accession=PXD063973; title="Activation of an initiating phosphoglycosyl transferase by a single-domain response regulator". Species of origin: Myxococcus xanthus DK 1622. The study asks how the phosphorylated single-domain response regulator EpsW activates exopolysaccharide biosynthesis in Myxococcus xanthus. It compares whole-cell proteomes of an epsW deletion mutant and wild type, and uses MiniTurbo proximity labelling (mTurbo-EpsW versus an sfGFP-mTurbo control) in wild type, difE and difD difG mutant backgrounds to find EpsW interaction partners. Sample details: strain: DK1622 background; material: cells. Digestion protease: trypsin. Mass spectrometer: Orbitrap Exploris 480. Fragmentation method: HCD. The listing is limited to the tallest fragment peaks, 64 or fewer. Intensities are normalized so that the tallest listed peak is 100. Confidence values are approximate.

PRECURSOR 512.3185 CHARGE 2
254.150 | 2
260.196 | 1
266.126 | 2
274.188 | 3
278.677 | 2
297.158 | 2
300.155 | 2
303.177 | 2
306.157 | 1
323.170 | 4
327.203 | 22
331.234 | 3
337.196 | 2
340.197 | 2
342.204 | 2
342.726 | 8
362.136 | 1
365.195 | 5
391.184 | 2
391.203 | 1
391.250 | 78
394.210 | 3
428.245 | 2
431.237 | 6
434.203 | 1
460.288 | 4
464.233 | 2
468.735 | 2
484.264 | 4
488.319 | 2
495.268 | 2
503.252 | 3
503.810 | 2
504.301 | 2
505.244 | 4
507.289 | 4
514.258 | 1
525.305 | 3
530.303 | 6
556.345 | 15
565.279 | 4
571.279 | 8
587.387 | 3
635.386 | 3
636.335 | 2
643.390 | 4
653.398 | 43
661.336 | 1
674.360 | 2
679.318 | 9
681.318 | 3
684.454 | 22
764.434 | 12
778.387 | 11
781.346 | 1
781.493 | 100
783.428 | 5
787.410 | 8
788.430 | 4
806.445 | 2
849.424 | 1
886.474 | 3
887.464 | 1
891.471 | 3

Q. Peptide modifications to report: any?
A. No, none to report.

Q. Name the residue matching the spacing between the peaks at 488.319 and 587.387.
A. Taking the difference yields 99.068, in agreement with valine (V), residue mass 99.068.

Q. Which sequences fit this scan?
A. NKPPVLSLR (strong, 85%); alternatively another sequence or form (very weak, 15%)

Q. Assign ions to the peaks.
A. b3-NH3 (323.170) | b3 (340.197) | y6++ (342.726) | y7++ (391.250) | y4 (488.319) | precursor-NH3++ (503.810) | y5 (587.387) | y7 (781.493)
Another precursor seems to contribute: MLVNTGTMR, 2+, precursor 511.76. Ions: y2 (306.157) | y5 (565.279) | y6 (679.318) | y7 (778.387) | y8 (891.471)